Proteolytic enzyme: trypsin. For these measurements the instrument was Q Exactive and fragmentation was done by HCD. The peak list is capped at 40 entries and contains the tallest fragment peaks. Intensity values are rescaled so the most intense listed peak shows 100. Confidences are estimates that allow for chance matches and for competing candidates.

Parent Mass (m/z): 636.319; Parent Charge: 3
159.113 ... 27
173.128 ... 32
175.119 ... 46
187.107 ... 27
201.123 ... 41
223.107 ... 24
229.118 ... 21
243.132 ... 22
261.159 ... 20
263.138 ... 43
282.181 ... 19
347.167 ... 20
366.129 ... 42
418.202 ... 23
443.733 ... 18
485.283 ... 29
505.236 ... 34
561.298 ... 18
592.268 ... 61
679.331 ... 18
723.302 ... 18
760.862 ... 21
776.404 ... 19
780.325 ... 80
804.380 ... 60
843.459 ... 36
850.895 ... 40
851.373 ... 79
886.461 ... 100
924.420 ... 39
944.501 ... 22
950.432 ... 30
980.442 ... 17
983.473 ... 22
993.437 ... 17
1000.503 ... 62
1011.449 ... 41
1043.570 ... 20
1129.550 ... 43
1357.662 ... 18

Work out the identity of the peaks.
ion	m/z
a2	159.11
y1	175.12
b2	187.11
b3-18	282.18
internal-SYD	366.13
y7^2	443.73
y4	561.30
y11^2	679.33
y12^2	760.86
y13^2	804.38
y7	886.46
y8-17	983.47
y8	1000.50
y9	1129.55
y11	1357.66

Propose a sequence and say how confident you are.
VSISYDLENPDIEKER (confidence 99%)

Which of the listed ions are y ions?
y1, y4, y7, y8, y9, y11, y12 and y13.

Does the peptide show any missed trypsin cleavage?
1: after K14.

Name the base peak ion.
m/z 886.461: y7, the last 7 residues (PDIEKER), charge 1+.

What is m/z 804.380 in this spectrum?
That's y13^2 at m/z 804.380, in other words the last 13 residues (SYDLENPDIEKER), charge 2+.